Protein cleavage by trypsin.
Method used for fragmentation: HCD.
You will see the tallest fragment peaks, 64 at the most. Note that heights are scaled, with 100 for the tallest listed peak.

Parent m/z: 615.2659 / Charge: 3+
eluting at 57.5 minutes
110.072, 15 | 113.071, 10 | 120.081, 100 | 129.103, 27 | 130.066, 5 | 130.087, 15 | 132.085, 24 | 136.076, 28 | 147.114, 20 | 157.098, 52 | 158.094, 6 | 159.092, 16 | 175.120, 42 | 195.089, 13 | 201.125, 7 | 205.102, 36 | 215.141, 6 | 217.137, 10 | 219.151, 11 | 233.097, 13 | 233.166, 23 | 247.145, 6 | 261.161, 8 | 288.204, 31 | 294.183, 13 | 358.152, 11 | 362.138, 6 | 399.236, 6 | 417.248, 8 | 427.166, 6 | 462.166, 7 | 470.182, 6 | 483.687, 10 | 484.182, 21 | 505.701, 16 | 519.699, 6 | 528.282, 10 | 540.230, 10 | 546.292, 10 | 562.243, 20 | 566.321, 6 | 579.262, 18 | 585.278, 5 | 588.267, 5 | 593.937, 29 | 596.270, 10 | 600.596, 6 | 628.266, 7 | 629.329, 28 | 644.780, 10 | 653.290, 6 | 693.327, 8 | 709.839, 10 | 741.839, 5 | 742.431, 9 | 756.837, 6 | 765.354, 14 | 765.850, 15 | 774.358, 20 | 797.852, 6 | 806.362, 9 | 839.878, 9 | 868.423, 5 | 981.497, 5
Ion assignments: 175.120 y1, 288.204 y2, 417.248 y3, 546.292 y4, 693.327 y5, 628.266 y10++, 741.839 y12++, 806.362 y13++, 233.097 b2, 362.138 b3, 158.094 y1-NH3, 399.236 y3-H2O, 528.282 y4-H2O, 629.329 y5-CH4SO, 596.270 y10-CH4SO++, 709.839 y12-CH4SO++, 774.358 y13-CH4SO++, 797.852 y13-NH3++, 205.102 a2, 593.937 parent-CH4SO+++
Likeliest peptide: TMEINPENAIM[Oxidation]EELR + a calcium ion in place of two protons (+37.947 Da) (site open) 0.90